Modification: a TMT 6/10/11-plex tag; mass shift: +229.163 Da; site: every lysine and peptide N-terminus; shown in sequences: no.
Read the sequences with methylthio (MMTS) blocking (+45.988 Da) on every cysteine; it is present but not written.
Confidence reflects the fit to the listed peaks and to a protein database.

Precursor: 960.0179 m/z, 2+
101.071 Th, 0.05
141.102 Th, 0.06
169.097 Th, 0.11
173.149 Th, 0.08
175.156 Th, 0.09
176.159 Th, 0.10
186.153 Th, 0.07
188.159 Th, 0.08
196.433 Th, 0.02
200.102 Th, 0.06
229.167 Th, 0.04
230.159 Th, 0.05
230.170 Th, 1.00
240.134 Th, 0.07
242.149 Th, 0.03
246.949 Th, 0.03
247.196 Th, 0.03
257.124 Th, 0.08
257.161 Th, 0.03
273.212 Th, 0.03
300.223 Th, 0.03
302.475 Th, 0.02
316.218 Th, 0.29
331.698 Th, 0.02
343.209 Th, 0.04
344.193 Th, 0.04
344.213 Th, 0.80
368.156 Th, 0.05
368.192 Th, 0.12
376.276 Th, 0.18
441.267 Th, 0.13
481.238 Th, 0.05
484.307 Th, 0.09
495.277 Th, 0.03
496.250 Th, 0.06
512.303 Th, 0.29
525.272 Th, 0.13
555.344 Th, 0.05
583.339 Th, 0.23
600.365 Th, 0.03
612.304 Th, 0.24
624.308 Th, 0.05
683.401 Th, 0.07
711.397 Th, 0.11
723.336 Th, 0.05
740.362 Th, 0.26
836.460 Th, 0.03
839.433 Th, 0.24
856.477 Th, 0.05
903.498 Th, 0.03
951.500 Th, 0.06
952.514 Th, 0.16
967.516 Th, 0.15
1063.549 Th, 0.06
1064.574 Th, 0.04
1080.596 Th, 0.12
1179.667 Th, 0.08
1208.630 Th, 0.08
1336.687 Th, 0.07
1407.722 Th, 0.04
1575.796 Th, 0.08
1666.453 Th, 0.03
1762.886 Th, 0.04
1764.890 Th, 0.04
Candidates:
1. NPAAQQQLVQSCK	99%
Precursor error: +2.2 ppm
Bonds covered: 11 of 12
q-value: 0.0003
Protein match: Talin 2 (TLN2, G1T4P7)
Protein positions: 947-959
Stretches of unproven order: none
Matched peaks: y1 (376.276), y2 (525.272), y3 (612.304), y4 (740.362), y5 (839.433), y6 (952.514), y8 (1208.630), y9 (1336.687), y10 (1407.722), b1 (344.213), b2 (441.267), b3 (512.303), b4 (583.339), b5 (711.397), b7 (967.516), b8 (1080.596), b9 (1179.667), y4-NH3 (723.336), y7-NH3 (1063.549), b3-NH3 (495.277), a1 (316.218), a3 (484.307), a4 (555.344), a5 (683.401), p-NH3++ (951.500), PA-CO internal (141.102), PA internal (169.097), AQ internal (200.102), PAA internal (240.134), QL internal (242.149), QQ internal (257.124), PAAQ internal (368.192), PAAQQ internal (496.250), PAAQQQ internal (624.308), Q immonium (101.071), cleaved tag (230.170)

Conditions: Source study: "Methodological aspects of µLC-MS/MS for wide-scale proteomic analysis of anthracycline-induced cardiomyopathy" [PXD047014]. Origin (species): Oryctolagus cuniculus. The protease here was trypsin. Acquired on Q Exactive with HCD.